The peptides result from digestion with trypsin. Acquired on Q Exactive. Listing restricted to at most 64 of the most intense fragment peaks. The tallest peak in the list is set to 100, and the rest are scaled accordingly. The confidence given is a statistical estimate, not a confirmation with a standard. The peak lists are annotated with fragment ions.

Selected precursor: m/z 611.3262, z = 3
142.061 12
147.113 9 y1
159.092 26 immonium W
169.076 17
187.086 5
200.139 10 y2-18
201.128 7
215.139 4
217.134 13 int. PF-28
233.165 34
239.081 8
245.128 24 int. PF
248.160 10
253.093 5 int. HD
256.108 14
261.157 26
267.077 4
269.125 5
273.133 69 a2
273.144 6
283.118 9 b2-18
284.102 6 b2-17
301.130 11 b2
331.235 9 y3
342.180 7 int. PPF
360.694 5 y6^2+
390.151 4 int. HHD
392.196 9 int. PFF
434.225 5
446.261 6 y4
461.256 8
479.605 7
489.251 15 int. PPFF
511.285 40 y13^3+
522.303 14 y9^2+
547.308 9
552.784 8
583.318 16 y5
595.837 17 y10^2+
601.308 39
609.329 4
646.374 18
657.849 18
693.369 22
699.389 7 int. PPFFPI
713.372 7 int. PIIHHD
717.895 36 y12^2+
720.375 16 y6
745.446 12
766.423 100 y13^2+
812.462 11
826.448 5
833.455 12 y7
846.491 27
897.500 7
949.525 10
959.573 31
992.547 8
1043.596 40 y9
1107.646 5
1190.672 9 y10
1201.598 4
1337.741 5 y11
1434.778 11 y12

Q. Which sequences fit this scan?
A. NWPPFFPIIHHDIAK
Conf.: 0.99
Apparently also in the isolation window: IFLTVVLADTK [z=2] - 248.160 -> y2, 261.157 -> b2, 434.225 -> y4, 547.308 -> y5, 646.374 -> y6, 745.446 -> y7, 846.491 -> y8, 959.573 -> y9